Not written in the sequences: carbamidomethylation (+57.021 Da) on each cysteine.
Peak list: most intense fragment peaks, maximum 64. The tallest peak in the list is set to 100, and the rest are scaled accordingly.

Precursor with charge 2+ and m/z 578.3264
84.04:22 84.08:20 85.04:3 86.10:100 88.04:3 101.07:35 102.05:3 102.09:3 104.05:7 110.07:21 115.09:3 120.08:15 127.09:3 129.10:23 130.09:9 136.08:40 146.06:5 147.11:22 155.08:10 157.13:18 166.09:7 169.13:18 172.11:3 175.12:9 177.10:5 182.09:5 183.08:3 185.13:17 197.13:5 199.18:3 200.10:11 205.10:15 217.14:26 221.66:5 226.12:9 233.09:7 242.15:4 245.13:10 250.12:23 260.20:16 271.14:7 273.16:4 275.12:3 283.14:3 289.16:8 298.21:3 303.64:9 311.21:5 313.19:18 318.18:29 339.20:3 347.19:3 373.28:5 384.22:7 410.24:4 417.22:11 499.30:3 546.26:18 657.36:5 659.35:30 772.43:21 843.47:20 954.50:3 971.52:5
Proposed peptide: LAQALLEQGGR
Confidence in the match: secure
Close rivals: nothing close
Chemical formula: C49H86N16O16; Calculated monoisotopic mass: 1154.6408 Da; Mass error: -2.2 ppm; Bond coverage: 8 of 10; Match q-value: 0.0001; Protein: Ankyrin repeat and LEM domain-containing protein 2 (ANKLE2, Q86XL3); Species: Homo sapiens; Observed mass: 1154.638 Da
Fragment annotation:
| m/z | ion |
|---|---|
| 175.12 | y1 +R |
| 289.16 | y3 +GG |
| 417.22 | y4 +Q |
| 546.26 | y5 +E |
| 659.35 | y6 +L |
| 772.43 | y7 +L |
| 843.47 | y8 +A |
| 971.52 | y9 +Q |
| 185.13 | b2 +LA |
| 313.19 | b3 +Q |
| 384.22 | b4 +A |
| 954.50 | y9-NH3 |
| 157.13 | a2 |
| 271.14 | int AQA |
| 298.21 | int ALL |
| 84.04 | immonium E-H2O |
| 86.10 | immonium L/I |
| 101.07 | immonium Q |
| 102.05 | immonium E |

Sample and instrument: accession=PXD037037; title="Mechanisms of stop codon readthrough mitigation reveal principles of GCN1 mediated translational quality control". Organisms in this study: Caenorhabditis elegans and Homo sapiens. Enzyme used for proteolysis: trypsin. Instrument: Q Exactive HF; fragmentation: HCD.